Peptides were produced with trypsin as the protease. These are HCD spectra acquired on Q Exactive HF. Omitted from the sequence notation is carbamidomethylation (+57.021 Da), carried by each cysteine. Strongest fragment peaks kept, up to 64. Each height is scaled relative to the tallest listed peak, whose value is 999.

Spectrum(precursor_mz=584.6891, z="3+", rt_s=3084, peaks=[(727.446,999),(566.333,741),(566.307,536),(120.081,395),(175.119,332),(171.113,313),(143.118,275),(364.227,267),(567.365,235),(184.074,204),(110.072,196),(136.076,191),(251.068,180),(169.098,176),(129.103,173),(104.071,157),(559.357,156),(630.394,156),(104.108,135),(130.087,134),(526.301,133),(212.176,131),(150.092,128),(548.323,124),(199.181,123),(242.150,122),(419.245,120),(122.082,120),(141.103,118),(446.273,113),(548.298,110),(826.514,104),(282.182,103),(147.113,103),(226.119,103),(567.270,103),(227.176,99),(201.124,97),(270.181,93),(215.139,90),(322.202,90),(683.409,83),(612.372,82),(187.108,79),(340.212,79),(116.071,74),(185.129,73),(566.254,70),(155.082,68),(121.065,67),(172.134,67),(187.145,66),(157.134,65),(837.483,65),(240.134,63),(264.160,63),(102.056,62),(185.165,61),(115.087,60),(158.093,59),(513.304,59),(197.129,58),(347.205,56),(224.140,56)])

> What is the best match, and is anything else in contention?
VAVASALAATAVPAIVTAR (confidence 99%)

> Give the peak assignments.
143.118 = a2 | 158.093 = y1-NH3 | 171.113 = b2 | 175.119 = y1 | 242.150 = int. AVA | 270.181 = b3 | 282.182 = int. PAI | 347.205 = y3 | 364.227 = y7^2 | 446.273 = y4 | 559.357 = y5 | 612.372 = b7 | 630.394 = y6 | 683.409 = b8 | 727.446 = y7 | 826.514 = y8 | 837.483 = b10-H2O

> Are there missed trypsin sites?
None present.

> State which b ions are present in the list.
b2, b3, b7 and b8.

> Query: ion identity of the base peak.
m/z 727.446 is due to y7, that is, the last 7 residues (PAIVTAR), charge 1+.

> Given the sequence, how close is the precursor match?
By calculation the m/z is 584.6841, which means an error of +8.5 ppm.